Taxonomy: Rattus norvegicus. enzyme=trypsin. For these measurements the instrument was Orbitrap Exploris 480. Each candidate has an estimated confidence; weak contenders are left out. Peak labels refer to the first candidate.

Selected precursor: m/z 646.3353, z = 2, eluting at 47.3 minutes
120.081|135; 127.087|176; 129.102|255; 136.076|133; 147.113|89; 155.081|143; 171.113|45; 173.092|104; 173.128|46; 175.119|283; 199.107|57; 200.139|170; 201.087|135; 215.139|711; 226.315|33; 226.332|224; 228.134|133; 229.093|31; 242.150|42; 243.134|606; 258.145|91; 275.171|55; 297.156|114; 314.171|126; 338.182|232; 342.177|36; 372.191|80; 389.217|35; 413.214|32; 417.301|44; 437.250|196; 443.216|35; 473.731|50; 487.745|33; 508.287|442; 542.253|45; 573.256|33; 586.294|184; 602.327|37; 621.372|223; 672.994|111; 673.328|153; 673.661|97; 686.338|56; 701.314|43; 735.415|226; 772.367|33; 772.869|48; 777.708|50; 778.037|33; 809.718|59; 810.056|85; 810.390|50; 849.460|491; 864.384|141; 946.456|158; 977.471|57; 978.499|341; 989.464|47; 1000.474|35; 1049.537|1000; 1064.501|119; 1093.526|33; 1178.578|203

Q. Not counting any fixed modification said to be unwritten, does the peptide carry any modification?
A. No modifications to list.

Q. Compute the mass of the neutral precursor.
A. From (m/z − 1.00728) × 2 we get 1290.656 Da.

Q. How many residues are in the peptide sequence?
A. 11 residues in total.

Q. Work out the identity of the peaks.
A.
175.119 → y1 +R
338.182 → y2 +Y
437.250 → y3 +V
508.287 → y4 +A
621.372 → y5 +L
735.415 → y6 +N
849.460 → y7 +N
978.499 → y8 +E
1049.537 → y9 +A
1178.578 → y10 +E
243.134 → b2 +LE
314.171 → b3 +A
443.216 → b4 +E
215.139 → a2
171.113 → internal AV
173.092 → internal EA-CO
200.139 → internal NL-CO
201.087 → internal EA
228.134 → internal NL
229.093 → internal NN
342.177 → internal NNL
413.214 → internal NNLA
136.076 → imm Y

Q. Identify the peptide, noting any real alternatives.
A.
* LEAENNLAVYR [99%]

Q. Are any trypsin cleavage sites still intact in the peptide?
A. The peptide contains none.

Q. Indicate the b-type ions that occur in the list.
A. b2, b3 and b4.

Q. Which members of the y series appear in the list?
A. y1, y2, y3, y4, y5, y6, y7, y8, y9 and y10.

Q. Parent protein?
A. Glial fibrillary acidic protein (Gfap, P47819), residues 161 to 171.